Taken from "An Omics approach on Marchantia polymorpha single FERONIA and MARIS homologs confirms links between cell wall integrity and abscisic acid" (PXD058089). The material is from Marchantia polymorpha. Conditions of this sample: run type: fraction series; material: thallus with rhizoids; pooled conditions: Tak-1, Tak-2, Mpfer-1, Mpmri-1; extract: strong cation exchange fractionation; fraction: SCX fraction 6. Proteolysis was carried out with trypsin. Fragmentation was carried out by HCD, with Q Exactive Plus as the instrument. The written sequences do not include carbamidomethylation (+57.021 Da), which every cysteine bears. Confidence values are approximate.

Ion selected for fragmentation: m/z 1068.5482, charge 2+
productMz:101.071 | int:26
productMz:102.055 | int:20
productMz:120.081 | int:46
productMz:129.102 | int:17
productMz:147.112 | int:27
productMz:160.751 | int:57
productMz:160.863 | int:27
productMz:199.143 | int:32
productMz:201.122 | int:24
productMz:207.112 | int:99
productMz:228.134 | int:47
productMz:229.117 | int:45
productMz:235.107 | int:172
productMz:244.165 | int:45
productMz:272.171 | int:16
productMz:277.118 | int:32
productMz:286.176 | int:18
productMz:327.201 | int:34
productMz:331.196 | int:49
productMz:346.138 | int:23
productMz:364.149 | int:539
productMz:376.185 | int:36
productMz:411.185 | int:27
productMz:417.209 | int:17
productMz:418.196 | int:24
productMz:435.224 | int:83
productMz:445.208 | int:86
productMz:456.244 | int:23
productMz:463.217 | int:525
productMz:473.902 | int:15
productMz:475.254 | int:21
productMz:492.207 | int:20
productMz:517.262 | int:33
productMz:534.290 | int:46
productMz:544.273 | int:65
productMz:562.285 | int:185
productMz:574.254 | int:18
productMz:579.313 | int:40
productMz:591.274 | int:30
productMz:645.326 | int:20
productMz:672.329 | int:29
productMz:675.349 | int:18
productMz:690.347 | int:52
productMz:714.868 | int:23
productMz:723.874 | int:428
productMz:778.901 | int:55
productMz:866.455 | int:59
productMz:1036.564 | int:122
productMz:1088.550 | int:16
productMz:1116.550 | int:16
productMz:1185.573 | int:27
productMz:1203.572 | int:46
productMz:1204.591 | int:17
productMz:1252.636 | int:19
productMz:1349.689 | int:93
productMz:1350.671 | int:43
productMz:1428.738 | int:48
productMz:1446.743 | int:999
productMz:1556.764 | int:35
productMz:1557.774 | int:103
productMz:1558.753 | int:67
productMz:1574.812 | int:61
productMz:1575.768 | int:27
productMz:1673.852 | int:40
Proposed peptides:
1. SFEVVQPPTDGISSLTFSPK | 0.99
Modifications: none; Mass error: +1.5 ppm; Explained intensity: 88%; Bond coverage: 13 of 19; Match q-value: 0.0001; Organism: Marchantia polymorpha; Neutral mass: 2135.082 Da
Fragment matches:
| m/z | ion |
|---|---|
| 1446.743 | y14 |
| 364.149 | b3 |
| 463.217 | b4 |
| 723.874 | y14^2 |
| 562.285 | b5 |
| 235.107 | b2 |
| 1036.564 | y10 |
| 1557.774 | b15 |
| 207.112 | a2 |
| 1349.689 | y13 |
| 445.208 | b4-18 |
| 435.224 | a4 |
| 544.273 | b5-18 |
| 1574.812 | y15 |
| 866.455 | y8 |
| 778.901 | y15-18^2 |
| 690.347 | b6 |
| 331.196 | y3 |
| 1428.738 | y14-18 |
| 228.134 | internal VQ |
| 120.081 | imm. F |
| 534.290 | a5 |
| 244.165 | y2 |
| 229.117 | internal EV |
| 579.313 | y5 |
| 376.185 | internal FEV |
| 327.201 | internal VVQ |
| 277.118 | internal FE |
| 199.143 | internal VV |
| 672.329 | b6-18 |
| 411.185 | internal PPTD |
| 147.112 | y1 |
| 101.071 | imm. Q |
| 201.122 | internal IS |
| 456.244 | internal EVVQ |
| 714.868 | y14-18^2 |
| 346.138 | b3-18 |
| 475.254 | internal FEVV |
| 102.055 | imm. E |
| 1252.636 | y12 |
| 675.349 | y13^2 |
| 129.102 | y1-18 |